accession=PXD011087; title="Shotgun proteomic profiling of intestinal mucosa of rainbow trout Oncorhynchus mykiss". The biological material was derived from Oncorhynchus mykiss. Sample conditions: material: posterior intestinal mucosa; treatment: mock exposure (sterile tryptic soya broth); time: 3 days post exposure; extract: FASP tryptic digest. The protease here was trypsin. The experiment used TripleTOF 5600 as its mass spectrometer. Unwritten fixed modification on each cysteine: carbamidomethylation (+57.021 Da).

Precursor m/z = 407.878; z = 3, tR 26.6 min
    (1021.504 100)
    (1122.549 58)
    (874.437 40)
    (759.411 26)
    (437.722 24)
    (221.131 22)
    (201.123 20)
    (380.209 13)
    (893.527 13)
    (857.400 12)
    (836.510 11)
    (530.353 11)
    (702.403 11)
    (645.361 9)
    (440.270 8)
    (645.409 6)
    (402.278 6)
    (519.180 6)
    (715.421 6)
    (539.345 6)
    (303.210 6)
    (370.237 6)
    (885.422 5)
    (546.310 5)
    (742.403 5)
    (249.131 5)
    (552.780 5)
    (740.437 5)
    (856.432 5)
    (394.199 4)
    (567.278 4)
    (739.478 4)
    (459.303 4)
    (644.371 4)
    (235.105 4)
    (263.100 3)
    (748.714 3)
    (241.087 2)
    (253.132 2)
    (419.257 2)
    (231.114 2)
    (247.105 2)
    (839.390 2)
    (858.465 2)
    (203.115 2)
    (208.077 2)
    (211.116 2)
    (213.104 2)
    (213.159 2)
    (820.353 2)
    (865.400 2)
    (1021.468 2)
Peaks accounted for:
ion	m/z
b2	201.123
int FD-CO	235.105
int FD	263.100
y2	303.210
y6^2+	380.209
y3	402.278
y7^2+	437.722
y9-H2O^2+	552.780
y5	645.361
y6	759.411
b7	820.353
y7-H2O	856.432
y7-NH3	857.400
y7	874.437
y8	1021.504
y9	1122.549
Top hit: VTFDNDQVKR
Assignment confidence: 0.99
Modified residues: none | Elemental formula: C52H84N16O18 | Backbone bonds with an ion: 7 of 9 | Observed mass: 1220.612 Da